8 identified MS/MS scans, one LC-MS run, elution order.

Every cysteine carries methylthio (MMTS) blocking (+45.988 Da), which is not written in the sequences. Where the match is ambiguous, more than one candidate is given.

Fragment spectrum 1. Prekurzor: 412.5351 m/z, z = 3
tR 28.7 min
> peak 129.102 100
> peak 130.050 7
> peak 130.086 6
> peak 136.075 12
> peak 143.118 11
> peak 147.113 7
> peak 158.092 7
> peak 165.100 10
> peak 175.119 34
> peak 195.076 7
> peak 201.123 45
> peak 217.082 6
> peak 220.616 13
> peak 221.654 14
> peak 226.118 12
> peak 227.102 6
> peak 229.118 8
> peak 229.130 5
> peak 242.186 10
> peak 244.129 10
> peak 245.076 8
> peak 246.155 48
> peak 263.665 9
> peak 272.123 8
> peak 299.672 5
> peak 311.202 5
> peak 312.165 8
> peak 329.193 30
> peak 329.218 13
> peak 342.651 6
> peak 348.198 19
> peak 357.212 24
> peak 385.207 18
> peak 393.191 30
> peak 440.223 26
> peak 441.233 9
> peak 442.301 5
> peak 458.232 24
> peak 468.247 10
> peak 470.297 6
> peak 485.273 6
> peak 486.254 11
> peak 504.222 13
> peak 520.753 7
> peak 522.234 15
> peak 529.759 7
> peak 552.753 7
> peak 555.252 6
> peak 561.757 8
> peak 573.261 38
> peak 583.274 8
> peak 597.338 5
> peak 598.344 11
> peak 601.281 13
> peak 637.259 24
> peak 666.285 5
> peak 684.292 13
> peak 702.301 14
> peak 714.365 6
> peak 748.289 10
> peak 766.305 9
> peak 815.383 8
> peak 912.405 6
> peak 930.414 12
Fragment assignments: 158.092 = y1-NH3; 175.119 = y1; 229.130 = y2-NH3; 242.186 = b2; 246.155 = y2; 329.193 = y3-CH4SO; 329.218 = a3; 357.212 = b3; 393.191 = y3; 442.301 = a4; 458.232 = y4-CH4SO; 470.297 = b4; 486.254 = int KDIE; 504.222 = y4-H2O; 522.234 = y4; 529.759 = y9-CH4SO²⁺; 552.753 = y9-H2O²⁺; 561.757 = y9²⁺; 573.261 = y5-CH4SO; 637.259 = y5; 702.301 = y6-CH4SO; 714.365 = b6; 748.289 = y6-H2O; 766.305 = y6; 815.383 = y7-CH4SO; 930.414 = y8-CH4SO
First choice: IKDIEDEM(+15.99)AR (confidence 99%)

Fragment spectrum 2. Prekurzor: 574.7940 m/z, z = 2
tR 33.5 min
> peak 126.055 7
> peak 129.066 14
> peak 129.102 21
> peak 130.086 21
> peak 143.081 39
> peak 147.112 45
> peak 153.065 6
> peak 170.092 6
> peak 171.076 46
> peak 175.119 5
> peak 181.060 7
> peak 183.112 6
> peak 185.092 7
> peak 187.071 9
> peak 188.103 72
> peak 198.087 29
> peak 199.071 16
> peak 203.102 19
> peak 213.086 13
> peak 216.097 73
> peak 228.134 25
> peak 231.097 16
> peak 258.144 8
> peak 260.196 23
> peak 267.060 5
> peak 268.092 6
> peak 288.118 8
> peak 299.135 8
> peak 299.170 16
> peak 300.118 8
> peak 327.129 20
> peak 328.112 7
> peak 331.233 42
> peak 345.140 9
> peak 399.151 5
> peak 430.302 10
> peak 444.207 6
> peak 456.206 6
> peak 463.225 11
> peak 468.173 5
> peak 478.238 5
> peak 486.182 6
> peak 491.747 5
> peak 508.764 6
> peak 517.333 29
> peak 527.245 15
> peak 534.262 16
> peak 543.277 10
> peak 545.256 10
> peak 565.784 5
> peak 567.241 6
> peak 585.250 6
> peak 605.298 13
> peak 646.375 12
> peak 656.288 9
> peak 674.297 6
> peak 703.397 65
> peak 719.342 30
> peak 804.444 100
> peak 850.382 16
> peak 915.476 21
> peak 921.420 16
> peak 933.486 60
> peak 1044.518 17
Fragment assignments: 129.102 = y1-H2O; 130.086 = y1-NH3; 147.112 = y1; 187.071 = int GE; 188.103 = a2; 198.087 = b2-H2O; 199.071 = b2-NH3; 203.102 = int TE-CO; 213.086 = int TE-H2O; 216.097 = b2; 231.097 = int TE; 258.144 = int SVA; 260.196 = y2; 288.118 = int ETG; 327.129 = b3-H2O; 328.112 = b3-NH3; 331.233 = y3; 345.140 = b3; 430.302 = y4; 486.182 = b5-NH3; 508.764 = y10-H2O²⁺; 517.333 = y5; 565.784 = precursor-H2O²⁺; 646.375 = y6; 703.397 = y7; 804.444 = y8; 915.476 = y9-H2O; 933.486 = y9
First choice: NTETGESVAIK (confidence 99%)

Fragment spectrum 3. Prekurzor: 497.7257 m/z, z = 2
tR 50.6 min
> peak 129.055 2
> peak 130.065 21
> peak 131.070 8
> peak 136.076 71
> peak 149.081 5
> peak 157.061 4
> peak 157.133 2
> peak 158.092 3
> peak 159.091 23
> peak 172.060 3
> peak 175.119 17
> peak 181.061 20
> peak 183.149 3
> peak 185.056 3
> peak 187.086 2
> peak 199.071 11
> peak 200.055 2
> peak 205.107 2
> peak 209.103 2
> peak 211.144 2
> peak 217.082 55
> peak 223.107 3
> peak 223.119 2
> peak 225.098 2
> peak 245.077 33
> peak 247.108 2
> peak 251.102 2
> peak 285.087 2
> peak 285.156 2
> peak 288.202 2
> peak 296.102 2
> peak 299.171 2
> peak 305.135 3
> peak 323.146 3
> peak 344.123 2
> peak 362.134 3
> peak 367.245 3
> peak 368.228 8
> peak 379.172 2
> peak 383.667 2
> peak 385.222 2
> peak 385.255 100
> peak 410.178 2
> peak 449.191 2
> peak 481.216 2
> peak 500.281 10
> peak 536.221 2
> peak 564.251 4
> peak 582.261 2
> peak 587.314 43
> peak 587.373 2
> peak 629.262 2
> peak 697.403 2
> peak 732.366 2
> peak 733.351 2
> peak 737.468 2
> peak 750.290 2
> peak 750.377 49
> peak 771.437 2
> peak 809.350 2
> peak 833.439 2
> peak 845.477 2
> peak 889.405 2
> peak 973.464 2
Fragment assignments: 136.076 = imm. Y; 158.092 = y1-NH3; 175.119 = y1; 183.149 = int PI-CO; 211.144 = int PI; 217.082 = a2; 223.107 = int YS-CO; 245.077 = b2; 251.102 = int YS; 285.156 = y5-H2O²⁺; 288.202 = y2; 367.245 = y3-H2O; 368.228 = y3-NH3; 385.255 = y3; 500.281 = y4; 587.314 = y5; 732.366 = y6-H2O; 733.351 = y6-NH3; 750.377 = y6
First choice: DEYSDPIR (confidence 99%)

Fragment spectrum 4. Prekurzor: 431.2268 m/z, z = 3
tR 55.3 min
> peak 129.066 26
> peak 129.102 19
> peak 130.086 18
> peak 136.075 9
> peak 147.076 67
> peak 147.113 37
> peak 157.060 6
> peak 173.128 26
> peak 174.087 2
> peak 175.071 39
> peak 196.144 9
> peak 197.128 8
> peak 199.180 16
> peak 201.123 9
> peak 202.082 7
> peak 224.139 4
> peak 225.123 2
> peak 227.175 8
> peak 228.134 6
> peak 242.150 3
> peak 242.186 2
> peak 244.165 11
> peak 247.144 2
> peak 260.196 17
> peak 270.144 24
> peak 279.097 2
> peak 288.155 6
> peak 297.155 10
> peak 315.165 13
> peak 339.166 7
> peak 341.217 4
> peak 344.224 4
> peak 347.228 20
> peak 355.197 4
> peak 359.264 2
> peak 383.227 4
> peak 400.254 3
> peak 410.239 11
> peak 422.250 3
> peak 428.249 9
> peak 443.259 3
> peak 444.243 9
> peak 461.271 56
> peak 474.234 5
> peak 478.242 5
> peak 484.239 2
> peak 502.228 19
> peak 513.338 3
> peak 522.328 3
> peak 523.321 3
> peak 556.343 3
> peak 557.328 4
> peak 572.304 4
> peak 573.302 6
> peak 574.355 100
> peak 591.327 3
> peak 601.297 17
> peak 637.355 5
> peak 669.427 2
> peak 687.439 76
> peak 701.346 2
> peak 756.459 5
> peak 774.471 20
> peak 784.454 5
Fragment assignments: 129.102 = y1-H2O; 130.086 = y1-NH3; 136.075 = imm. Y; 147.113 = y1; 244.165 = y2; 355.197 = y3-H2O; 478.242 = b3; 484.239 = y4-NH3; 572.304 = y5; 591.327 = b4; 701.346 = y6
First choice: KWYLEAQEPK (confidence 90%)

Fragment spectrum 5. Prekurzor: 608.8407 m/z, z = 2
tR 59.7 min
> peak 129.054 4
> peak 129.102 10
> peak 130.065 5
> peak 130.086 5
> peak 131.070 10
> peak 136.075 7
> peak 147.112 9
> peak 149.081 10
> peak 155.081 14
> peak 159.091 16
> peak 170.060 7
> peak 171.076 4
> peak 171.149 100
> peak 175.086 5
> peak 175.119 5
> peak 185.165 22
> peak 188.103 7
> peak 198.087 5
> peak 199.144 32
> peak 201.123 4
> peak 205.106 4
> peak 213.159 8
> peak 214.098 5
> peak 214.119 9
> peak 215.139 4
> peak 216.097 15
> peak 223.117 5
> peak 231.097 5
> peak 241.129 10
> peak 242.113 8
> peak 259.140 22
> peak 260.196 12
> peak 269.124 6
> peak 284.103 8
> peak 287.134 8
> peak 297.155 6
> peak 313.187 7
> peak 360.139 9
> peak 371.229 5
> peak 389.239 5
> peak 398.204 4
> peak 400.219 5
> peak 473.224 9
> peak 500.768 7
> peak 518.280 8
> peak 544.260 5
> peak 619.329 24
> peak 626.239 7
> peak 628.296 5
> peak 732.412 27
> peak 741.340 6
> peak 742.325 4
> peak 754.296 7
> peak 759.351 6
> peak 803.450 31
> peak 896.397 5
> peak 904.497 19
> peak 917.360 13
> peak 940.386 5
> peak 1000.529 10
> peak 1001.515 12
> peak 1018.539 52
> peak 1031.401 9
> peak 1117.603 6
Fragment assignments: 129.102 = y1-H2O; 130.086 = y1-NH3; 147.112 = y1; 171.149 = a2; 188.103 = int NT-CO; 198.087 = int NT-H2O; 199.144 = b2; 214.119 = int VN; 215.139 = int LT; 216.097 = int NT; 231.097 = int TE; 260.196 = y2; 269.124 = int NTA-H2O; 287.134 = int NTA; 313.187 = b3; 360.139 = int TEE; 371.229 = y3-H2O; 389.239 = y3; 400.219 = int NTAL; 473.224 = int LTEE; 500.768 = y9-H2O²⁺; 518.280 = y4; 619.329 = y5; 732.412 = y6; 803.450 = y7; 904.497 = y8; 1000.529 = y9-H2O; 1001.515 = y9-NH3; 1018.539 = y9; 1117.603 = y10
First choice: VVNTALTEEIK (confidence 99%)

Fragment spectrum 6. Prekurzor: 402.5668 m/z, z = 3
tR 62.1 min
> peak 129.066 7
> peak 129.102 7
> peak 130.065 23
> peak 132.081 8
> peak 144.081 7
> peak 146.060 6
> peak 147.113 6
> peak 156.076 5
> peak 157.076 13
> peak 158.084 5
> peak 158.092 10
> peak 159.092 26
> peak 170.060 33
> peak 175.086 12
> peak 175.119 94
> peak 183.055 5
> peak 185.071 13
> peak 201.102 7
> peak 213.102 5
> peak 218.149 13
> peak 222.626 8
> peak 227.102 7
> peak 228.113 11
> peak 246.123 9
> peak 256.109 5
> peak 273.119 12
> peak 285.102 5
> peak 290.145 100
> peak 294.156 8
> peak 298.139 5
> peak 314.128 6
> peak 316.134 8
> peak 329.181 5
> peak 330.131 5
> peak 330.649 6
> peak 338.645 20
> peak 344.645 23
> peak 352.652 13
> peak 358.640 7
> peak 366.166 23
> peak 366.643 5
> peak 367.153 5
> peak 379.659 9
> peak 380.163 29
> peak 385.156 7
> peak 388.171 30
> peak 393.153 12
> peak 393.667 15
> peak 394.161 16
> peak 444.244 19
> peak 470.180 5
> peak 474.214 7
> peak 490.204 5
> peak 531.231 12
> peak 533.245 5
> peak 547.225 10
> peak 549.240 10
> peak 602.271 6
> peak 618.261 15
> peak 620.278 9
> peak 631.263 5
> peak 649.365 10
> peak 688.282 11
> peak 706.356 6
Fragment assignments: 129.102 = a2; 147.113 = y1; 218.149 = y2; 222.626 = y4²⁺; 294.156 = b3; 329.181 = y3-H2O; 444.244 = y4; 649.365 = b6
First choice: VGHLLELPEAK (confidence 90%)

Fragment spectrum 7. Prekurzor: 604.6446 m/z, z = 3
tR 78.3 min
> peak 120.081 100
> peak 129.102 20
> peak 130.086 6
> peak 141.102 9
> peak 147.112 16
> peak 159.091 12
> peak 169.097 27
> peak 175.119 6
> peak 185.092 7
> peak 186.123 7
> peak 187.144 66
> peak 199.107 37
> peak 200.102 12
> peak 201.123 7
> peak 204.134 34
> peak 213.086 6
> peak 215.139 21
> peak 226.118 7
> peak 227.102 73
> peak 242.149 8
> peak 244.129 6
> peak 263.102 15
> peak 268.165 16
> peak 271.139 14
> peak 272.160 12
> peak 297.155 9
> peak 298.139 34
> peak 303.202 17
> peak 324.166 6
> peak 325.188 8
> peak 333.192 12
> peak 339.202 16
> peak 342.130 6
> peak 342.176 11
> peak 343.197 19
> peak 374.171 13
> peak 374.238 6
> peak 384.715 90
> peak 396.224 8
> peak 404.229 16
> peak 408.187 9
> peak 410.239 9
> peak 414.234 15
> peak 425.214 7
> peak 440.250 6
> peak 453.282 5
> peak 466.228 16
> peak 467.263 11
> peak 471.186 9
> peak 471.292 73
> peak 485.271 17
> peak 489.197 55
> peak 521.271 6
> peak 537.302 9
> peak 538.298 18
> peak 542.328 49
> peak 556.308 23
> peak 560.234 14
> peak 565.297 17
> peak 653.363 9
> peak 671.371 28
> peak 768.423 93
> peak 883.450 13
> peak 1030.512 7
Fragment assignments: 120.081 = imm. F; 129.102 = y1-H2O; 130.086 = y1-NH3; 141.102 = int AP-CO; 147.112 = y1; 169.097 = int AP; 185.092 = int DP-CO; 186.123 = y2-H2O; 187.144 = a2; 199.107 = int PE-CO; 200.102 = int QA; 204.134 = y2; 213.086 = int DP; 215.139 = b2; 227.102 = int PE; 242.149 = int LQ; 263.102 = int FD; 268.165 = int PAV; 271.139 = int QAA; 298.139 = int APE; 303.202 = y3; 325.188 = b3-H2O; 339.202 = int APAV; 342.130 = int DPE; 342.176 = int QAAA; 343.197 = b3; 374.171 = int PEF; 374.238 = y4; 384.715 = y8²⁺; 396.224 = b4-H2O; 414.234 = b4; 466.228 = int PEAPA; 467.263 = b5-H2O; 471.292 = y5; 485.271 = b5; 489.197 = int PEFD; 538.298 = b6-H2O; 542.328 = y6; 556.308 = b6; 565.297 = int PEAPAV; 653.363 = b7; 671.371 = y7; 768.423 = y8; 883.450 = y9; 1030.512 = y10
First choice: TLQAAAPEFDPEAPAVGK (confidence 99%)

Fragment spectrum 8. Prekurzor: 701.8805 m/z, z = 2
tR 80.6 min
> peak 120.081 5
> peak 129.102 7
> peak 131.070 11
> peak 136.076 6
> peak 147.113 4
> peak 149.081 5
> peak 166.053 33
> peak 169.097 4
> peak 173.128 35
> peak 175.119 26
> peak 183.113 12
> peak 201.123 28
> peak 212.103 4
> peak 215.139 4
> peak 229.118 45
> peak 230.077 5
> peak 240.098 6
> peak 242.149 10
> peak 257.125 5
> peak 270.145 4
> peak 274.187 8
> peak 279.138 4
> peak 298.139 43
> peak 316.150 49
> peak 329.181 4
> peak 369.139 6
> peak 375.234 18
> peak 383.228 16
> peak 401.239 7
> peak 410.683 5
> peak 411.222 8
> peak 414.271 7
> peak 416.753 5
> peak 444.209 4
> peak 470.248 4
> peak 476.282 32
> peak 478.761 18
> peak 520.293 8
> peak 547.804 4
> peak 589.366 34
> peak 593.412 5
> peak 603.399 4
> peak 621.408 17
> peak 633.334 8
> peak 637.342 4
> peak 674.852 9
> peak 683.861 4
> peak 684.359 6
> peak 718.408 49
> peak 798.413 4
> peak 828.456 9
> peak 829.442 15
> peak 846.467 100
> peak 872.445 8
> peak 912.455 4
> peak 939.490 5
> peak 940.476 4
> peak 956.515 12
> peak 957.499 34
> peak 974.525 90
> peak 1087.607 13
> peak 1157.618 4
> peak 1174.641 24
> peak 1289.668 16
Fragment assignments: 175.119 = y1; 201.123 = a2; 215.139 = int LT; 229.118 = b2; 242.149 = int LQ; 257.125 = int QQ; 274.187 = y2; 298.139 = b3-H2O; 316.150 = b3; 329.181 = int SLQ; 375.234 = y3; 411.222 = b4-H2O; 444.209 = int DSLQ; 476.282 = y4; 478.761 = y8-H2O²⁺; 589.366 = y5; 718.408 = y6; 828.456 = y7-H2O; 829.442 = y7-NH3; 846.467 = y7; 956.515 = y8-H2O; 957.499 = y8-NH3; 974.525 = y8; 1087.607 = y9; 1157.618 = y10-NH3; 1174.641 = y10; 1289.668 = y11
First choice: LDSLQQELTTVR (confidence 99%)

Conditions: Biological source: Marchantia polymorpha. The peptides result from digestion with trypsin. The spectra come from Orbitrap Exploris 480, and fragmentation was by HCD.